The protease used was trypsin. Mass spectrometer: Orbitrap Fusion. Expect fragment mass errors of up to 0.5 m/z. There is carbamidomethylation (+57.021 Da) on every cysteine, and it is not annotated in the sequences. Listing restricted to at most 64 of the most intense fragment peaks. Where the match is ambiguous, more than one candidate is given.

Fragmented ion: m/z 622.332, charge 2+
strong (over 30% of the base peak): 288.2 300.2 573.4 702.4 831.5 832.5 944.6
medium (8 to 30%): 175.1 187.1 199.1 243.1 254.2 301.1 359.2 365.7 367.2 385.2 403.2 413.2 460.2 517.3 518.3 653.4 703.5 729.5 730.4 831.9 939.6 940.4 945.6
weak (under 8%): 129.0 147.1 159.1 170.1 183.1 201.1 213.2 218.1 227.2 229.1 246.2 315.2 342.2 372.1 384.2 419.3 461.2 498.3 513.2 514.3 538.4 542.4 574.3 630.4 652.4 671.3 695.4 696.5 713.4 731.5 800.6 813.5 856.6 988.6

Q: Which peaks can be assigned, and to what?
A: 175.1 y1, 288.2 y2, 403.2 y3, 460.2 y4, 573.4 y5, 702.4 y6, 831.5 y7, 944.6 y8, 187.1 b2, 300.2 b3, 413.2 b4, 542.4 b5, 671.3 b6, 170.1 b2-17, 653.4 b6-18, 159.1 a2, 514.3 a5, 385.2 a4 or y3-18, 461.2 y4 M+1, 574.3 y5 M+1, 703.5 y6 M+1, 945.6 y8 M+1

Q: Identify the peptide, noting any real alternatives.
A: ADLLEELGDLR
ID confidence: secure, 99%

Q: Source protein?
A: ATP-dependent DNA helicase Hel308 (hel308, A9A311), residues 629 to 639.